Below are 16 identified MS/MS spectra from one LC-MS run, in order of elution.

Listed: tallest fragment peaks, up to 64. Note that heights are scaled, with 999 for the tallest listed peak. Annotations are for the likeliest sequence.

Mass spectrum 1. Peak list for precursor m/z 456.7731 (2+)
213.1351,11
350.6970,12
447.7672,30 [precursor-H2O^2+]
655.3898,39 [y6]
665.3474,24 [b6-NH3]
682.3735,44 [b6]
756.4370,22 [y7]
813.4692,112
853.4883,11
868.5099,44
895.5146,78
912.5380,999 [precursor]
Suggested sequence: RTPGNRIV, very likely, 90%
Formula: C38H69N15O11
Calculated monoisotopic mass: 911.5301 Da
Mass error: +1.7 ppm
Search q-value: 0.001

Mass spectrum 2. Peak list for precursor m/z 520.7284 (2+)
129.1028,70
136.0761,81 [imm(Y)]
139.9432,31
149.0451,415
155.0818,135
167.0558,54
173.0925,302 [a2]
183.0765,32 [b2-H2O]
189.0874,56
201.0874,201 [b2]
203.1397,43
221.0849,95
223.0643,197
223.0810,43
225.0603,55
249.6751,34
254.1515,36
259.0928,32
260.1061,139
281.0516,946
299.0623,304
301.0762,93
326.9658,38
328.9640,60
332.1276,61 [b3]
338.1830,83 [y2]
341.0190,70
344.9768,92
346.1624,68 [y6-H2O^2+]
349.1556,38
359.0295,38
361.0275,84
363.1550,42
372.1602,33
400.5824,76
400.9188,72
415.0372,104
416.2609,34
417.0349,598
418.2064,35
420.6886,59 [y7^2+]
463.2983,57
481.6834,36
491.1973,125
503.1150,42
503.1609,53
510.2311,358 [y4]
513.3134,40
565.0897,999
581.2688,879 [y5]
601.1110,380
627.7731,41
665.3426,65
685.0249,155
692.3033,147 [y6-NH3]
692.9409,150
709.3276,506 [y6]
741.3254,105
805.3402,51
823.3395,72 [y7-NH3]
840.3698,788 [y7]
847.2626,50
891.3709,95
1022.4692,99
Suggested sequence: AEMQAGDRY, near certain, 99%
Formula: C42H65N13O16S
Calculated monoisotopic mass: 1039.4393 Da
Mass error: +2.8 ppm
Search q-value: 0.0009

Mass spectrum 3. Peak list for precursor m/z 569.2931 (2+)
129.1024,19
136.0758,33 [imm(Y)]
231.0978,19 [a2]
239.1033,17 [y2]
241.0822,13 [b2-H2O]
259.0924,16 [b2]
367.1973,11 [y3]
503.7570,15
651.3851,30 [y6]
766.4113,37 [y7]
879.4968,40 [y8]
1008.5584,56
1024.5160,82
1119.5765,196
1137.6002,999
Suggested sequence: EELDGKVKGY, very likely, 90%
Formula: C50H80N12O18
Calculated monoisotopic mass: 1136.5714 Da
Mass error: +0.3 ppm
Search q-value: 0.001

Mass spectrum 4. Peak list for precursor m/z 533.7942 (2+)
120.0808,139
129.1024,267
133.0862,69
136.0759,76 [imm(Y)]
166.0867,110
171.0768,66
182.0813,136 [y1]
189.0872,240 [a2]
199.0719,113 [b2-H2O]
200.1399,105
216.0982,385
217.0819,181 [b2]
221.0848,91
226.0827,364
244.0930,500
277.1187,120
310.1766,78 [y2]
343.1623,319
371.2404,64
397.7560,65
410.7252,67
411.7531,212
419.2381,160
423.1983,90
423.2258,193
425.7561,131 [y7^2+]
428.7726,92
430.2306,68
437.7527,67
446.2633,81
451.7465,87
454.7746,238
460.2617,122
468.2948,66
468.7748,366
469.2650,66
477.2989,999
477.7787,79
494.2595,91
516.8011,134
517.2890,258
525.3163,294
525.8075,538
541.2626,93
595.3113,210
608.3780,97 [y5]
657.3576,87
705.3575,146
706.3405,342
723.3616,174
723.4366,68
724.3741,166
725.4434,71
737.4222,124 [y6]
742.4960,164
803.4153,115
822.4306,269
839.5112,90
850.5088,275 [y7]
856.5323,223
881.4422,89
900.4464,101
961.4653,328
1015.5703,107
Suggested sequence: SEIEAKVKY, very likely, 90%
Formula: C48H79N11O16
Calculated monoisotopic mass: 1065.5706 Da
Mass error: +3.0 ppm
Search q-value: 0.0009
Looks chimeric with: NEVQTAKEF [z=2] - y1 166.0867, b2 244.0930, b3 343.1623, y3 423.2258, y4 494.2595, y5 595.3113, b8 900.4464

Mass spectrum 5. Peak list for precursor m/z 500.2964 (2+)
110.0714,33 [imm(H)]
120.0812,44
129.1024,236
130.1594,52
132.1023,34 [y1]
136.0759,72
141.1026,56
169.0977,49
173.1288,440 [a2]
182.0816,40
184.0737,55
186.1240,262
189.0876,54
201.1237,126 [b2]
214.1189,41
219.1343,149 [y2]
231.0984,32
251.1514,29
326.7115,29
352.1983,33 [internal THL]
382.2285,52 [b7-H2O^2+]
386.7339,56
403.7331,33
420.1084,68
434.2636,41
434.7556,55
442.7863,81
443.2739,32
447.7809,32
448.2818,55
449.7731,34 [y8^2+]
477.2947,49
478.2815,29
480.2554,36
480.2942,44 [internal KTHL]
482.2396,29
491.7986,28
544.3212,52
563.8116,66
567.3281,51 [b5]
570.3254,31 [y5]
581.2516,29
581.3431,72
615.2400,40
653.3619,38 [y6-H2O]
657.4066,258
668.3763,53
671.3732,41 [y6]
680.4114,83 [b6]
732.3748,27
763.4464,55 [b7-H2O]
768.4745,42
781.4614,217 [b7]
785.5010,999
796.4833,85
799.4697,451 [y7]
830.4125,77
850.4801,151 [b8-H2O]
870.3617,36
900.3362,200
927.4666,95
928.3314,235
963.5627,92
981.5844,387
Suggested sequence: TVKTHLTSL, near certain, 99%
Formula: C44H78N12O14
Calculated monoisotopic mass: 998.5760 Da
Mass error: +2.2 ppm
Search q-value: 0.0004
Looks chimeric with: NVKLRANAL [z=2] - b2 214.1189, y5 544.3212, y6 657.4066, y7 785.5010, b7 796.4833

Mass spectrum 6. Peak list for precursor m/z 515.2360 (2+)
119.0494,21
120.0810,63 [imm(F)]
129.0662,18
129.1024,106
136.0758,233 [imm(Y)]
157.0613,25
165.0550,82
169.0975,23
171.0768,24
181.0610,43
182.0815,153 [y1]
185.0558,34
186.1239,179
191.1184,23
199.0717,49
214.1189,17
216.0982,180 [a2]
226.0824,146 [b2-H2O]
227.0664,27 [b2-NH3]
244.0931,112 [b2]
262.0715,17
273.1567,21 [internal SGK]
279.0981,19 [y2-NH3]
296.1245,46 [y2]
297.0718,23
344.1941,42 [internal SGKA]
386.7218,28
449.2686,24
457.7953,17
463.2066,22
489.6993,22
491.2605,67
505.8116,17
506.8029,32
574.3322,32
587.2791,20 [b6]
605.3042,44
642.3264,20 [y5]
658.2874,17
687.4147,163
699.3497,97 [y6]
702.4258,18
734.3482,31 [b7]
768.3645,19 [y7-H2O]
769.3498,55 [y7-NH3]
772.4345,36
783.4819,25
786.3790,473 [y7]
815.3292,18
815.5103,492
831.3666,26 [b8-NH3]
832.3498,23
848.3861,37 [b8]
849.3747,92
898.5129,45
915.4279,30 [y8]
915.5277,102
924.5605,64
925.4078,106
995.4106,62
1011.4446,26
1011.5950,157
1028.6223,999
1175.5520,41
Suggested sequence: NESGKAFNY, near certain, 99%
Formula: C45H64N12O16
Calculated monoisotopic mass: 1028.4563 Da
Mass error: +1.1 ppm
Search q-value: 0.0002

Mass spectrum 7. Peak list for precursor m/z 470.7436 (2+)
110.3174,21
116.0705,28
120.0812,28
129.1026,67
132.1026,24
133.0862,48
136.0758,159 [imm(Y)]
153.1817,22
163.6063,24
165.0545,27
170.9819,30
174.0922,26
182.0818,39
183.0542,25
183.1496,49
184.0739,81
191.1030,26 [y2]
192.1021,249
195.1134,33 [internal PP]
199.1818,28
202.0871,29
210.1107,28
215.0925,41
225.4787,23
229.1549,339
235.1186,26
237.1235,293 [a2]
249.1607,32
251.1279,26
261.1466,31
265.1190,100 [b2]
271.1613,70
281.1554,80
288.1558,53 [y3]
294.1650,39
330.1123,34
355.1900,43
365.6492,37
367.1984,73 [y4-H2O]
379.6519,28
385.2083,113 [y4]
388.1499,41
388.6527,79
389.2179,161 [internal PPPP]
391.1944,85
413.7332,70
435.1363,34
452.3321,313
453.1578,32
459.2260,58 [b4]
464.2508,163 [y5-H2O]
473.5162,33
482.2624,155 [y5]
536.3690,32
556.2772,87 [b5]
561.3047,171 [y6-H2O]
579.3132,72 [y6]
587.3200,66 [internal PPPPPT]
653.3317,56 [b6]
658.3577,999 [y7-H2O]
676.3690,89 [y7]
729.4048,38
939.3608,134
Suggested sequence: YTPPPPPTA, near certain, 99%
Formula: C45H65N9O13
Calculated monoisotopic mass: 939.4702 Da
Mass error: +2.6 ppm
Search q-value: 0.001

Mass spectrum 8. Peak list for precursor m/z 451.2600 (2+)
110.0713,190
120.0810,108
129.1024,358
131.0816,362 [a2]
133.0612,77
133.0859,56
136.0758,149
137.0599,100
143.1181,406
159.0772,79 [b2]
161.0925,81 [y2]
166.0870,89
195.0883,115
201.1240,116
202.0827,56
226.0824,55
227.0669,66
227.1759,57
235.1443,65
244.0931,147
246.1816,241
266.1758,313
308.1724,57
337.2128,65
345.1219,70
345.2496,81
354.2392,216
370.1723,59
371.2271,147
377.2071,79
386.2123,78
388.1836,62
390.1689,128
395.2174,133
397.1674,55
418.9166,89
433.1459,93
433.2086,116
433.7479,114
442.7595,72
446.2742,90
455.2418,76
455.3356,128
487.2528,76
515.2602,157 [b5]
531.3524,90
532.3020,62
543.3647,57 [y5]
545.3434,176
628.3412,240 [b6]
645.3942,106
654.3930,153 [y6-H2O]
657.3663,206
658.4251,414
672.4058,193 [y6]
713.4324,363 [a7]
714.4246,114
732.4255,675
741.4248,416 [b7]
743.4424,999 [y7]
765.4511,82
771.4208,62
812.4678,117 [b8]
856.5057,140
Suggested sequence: SAAERLLAA, near certain, 99%
Formula: C38H68N12O13
Calculated monoisotopic mass: 900.5029 Da
Mass error: +2.8 ppm
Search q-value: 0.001
Looks chimeric with: HGLFKSTL [z=2] - b2 195.0883, b3 308.1724, b4 455.2418, y7 765.4511, b7 771.4208

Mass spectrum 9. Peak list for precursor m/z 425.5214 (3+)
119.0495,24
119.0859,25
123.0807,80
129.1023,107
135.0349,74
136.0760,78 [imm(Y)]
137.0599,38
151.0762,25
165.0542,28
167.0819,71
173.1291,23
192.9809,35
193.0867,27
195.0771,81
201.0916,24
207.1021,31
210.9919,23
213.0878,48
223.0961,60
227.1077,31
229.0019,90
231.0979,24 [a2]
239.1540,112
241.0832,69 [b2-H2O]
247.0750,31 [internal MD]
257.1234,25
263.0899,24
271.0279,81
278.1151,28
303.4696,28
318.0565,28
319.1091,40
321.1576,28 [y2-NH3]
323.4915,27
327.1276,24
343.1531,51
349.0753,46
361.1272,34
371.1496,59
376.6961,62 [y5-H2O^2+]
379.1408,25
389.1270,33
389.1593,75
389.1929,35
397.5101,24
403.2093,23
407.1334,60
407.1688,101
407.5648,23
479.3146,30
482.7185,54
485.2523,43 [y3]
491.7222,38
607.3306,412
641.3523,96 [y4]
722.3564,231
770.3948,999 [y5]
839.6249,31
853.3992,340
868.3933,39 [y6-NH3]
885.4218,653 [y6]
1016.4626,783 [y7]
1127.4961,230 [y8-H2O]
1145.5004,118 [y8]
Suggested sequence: EEMDERFRY, near certain, 99%
Formula: C54H79N15O19S
Calculated monoisotopic mass: 1273.5397 Da
Mass error: +2.1 ppm
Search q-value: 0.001

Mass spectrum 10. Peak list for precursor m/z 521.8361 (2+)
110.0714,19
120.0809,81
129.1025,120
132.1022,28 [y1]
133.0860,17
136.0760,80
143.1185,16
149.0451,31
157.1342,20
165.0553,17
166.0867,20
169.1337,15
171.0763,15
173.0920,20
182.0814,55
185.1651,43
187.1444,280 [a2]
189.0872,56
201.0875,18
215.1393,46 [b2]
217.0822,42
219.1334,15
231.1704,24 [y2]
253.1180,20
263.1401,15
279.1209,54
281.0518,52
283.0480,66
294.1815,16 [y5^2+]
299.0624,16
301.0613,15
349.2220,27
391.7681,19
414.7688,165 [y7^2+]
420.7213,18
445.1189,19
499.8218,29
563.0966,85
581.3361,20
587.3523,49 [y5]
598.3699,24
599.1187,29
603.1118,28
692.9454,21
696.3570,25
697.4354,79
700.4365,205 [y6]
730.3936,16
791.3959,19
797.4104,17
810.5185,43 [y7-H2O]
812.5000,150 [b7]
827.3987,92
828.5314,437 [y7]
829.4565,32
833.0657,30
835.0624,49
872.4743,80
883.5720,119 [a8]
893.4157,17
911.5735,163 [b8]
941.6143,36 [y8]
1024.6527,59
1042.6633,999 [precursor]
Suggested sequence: TLKIRAEVL, near certain, 99%
Formula: C47H87N13O13
Calculated monoisotopic mass: 1041.6546 Da
Mass error: +2.9 ppm
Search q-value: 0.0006

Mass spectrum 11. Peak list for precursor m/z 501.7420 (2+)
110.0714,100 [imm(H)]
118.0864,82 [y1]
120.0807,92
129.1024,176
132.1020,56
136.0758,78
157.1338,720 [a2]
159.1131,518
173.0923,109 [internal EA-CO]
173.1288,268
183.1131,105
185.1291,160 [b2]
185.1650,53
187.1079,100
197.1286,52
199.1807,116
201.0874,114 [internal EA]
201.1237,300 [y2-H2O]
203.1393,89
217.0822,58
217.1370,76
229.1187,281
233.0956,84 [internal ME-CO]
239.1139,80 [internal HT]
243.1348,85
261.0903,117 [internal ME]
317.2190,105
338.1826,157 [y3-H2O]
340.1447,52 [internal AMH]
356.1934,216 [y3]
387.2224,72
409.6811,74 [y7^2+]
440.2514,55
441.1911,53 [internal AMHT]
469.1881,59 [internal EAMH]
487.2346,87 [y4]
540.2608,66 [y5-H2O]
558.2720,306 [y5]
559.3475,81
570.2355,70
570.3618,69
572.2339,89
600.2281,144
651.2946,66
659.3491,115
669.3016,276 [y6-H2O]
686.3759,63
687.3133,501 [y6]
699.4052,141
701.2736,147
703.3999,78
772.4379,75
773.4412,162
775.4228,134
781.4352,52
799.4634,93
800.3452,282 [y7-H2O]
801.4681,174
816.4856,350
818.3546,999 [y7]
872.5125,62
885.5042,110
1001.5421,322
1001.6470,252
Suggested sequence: ALMEAMHTV, near certain, 99%
Formula: C42H71N11O13S2
Calculated monoisotopic mass: 1001.4674 Da
Mass error: +2.0 ppm
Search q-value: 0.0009

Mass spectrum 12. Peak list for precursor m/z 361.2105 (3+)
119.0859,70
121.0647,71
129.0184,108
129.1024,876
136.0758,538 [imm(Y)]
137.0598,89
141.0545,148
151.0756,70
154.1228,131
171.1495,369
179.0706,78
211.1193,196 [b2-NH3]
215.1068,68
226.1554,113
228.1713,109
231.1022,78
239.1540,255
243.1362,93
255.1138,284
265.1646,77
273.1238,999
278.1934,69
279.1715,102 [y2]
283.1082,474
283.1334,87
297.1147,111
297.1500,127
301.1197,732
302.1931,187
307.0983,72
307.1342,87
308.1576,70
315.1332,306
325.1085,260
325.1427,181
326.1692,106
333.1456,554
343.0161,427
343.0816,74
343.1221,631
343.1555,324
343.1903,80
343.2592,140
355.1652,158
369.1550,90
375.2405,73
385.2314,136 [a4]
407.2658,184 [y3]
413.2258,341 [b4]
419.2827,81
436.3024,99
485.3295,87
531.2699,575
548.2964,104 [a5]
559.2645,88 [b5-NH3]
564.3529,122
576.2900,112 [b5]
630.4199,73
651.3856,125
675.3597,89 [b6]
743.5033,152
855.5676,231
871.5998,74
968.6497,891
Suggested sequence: ARGQYVKFL, very likely, 90%
Formula: C51H80N14O12
Calculated monoisotopic mass: 1080.6080 Da
Mass error: +1.5 ppm
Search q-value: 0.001

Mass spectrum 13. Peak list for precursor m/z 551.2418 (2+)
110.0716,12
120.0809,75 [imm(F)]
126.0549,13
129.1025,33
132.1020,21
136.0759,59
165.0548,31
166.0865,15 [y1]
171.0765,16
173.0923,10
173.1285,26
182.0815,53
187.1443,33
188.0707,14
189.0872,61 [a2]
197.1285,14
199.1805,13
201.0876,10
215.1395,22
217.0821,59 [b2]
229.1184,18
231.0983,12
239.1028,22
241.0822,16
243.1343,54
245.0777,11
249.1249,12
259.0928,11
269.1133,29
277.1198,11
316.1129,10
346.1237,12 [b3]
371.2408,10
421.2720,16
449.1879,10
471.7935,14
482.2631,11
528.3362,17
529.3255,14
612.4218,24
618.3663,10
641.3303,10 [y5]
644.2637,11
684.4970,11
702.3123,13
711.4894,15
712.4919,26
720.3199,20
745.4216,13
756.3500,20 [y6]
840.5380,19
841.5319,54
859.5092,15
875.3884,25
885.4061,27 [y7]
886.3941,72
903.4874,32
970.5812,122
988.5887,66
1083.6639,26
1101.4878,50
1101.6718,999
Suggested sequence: SEEDFEKAF, very likely, 90%
Formula: C49H68N10O19
Calculated monoisotopic mass: 1100.4662 Da
Mass error: +2.6 ppm
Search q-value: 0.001

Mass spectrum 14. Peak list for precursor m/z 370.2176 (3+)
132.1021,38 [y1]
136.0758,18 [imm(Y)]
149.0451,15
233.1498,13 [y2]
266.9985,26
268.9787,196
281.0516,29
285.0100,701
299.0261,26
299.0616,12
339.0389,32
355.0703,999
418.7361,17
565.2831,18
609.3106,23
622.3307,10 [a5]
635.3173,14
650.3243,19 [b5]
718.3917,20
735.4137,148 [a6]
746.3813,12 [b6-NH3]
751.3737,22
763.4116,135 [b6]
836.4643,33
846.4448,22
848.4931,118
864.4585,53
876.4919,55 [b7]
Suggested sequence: KSRDYLLTL, very likely, 90%
Formula: C50H85N13O15
Calculated monoisotopic mass: 1107.6288 Da
Mass error: +1.9 ppm
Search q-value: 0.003

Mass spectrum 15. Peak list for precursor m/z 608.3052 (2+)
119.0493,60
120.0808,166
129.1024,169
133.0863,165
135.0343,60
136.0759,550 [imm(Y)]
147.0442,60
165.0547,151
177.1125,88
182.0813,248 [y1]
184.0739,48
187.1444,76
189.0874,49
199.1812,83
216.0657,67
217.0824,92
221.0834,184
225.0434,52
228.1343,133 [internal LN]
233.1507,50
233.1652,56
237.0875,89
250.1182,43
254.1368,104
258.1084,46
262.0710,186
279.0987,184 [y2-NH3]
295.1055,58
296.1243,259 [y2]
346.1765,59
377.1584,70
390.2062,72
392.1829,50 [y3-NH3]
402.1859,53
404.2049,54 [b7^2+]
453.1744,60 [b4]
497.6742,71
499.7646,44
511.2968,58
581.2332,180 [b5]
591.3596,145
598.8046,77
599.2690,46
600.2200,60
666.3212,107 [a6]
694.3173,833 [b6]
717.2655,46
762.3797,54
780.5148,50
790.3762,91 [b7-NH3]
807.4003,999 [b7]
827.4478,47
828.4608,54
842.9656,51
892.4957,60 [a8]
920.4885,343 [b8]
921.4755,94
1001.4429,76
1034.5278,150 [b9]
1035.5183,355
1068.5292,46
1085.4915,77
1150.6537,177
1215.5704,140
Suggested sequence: AEHDQLLLNY, near certain, 99%
Formula: C54H82N14O18
Calculated monoisotopic mass: 1214.5932 Da
Mass error: +2.2 ppm
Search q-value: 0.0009

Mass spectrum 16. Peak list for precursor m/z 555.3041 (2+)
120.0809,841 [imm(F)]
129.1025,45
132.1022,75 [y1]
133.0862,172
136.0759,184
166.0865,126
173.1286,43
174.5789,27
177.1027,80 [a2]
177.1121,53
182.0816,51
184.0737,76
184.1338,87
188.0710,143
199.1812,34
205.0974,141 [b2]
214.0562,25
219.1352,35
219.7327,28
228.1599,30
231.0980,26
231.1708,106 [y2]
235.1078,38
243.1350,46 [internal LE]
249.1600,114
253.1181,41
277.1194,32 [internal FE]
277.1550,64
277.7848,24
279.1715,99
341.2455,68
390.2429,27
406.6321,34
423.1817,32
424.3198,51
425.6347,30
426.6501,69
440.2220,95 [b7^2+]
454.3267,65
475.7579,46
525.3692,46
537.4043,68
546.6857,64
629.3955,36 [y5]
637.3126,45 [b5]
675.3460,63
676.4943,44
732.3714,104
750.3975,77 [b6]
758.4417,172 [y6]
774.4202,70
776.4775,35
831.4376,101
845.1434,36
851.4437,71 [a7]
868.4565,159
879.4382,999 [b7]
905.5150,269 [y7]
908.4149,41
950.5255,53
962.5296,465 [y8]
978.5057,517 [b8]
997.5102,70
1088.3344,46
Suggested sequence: FGFERLEVL, near certain, 99%
Formula: C53H80N12O14
Calculated monoisotopic mass: 1108.5917 Da
Mass error: +1.8 ppm
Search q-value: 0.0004

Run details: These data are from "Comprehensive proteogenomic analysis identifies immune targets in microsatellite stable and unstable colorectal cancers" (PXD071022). Sampled organism(s): Homo sapiens. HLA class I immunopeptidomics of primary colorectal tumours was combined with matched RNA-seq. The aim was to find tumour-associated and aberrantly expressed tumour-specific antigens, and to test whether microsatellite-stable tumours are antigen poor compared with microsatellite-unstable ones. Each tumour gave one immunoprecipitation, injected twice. Sample conditions: material: primary tumor tissue (colon); clinical group: colorectal signet ring cell carcinoma; extract: HLA class I peptides (W6/32 immunoprecipitation). No protease was added before measurement. Mass spectrometer: Orbitrap Ascend.